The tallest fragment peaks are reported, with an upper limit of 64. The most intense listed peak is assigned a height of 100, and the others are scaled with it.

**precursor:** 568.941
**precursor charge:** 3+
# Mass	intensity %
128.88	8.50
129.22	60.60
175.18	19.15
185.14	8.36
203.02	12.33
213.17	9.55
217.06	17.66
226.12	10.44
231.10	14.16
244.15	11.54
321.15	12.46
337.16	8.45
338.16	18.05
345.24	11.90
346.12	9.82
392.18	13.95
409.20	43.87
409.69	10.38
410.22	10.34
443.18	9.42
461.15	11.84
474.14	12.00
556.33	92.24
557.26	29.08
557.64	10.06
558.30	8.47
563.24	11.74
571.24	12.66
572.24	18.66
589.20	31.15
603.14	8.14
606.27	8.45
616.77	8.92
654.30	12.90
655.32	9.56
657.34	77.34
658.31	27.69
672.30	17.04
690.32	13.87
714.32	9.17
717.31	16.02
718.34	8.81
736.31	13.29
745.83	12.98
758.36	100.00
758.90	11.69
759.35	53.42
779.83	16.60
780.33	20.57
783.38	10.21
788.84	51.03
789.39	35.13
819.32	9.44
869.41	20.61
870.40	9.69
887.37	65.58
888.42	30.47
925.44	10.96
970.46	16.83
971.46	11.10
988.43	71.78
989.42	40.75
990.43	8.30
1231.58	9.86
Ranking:
1. KSEEDKTETTFAYR, probability 99%
Calculated monoisotopic mass: 1703.8002 Da
Bond coverage: 13 of 13
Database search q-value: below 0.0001
From protein: Carbohydrate-selective porin OprB (Tery_4465, Q10WC2)
Residues: 228-241
Measured neutral mass: 1703.801 Da
Stretches of unproven order: none
Peak annotations: 175.18 = y1, 321.15 = y2-NH3, 338.16 = y2, 345.24 = b3, 392.18 = y3-NH3, 409.20 = y3, 409.69 = b7++, 474.14 = b4 or b8++, 556.33 = y4, 557.26 = y4 M+1, 563.24 = precursor-H2O+++, 571.24 = b5-H2O, 572.24 = b5-NH3, 589.20 = b5, 616.77 = y10++, 657.34 = y5, 658.31 = y5 M+1, 717.31 = b6, 718.34 = b6 M+1, 745.83 = y12++, 758.36 = y6, 788.84 = y13++, 869.41 = y7-H2O, 870.40 = y7-H2O M+1, 887.37 = y7, 888.42 = y7 M+1, 970.46 = y8-H2O, 971.46 = y8-H2O M+1, 988.43 = y8, 989.42 = y8 M+1, 1231.58 = y10

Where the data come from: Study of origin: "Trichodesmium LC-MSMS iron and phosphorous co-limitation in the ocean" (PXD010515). The sample originates from Trichodesmium erythraeum IMS101. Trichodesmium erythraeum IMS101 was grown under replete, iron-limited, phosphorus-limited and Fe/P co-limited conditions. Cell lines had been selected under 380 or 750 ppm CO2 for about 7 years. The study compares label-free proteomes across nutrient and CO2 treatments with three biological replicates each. Sample details: strain: IMS101. The peptides result from digestion with trypsin. Source instrument: Orbitrap Fusion. Fragments were measured at unit resolution, so match them within 0.5 m/z.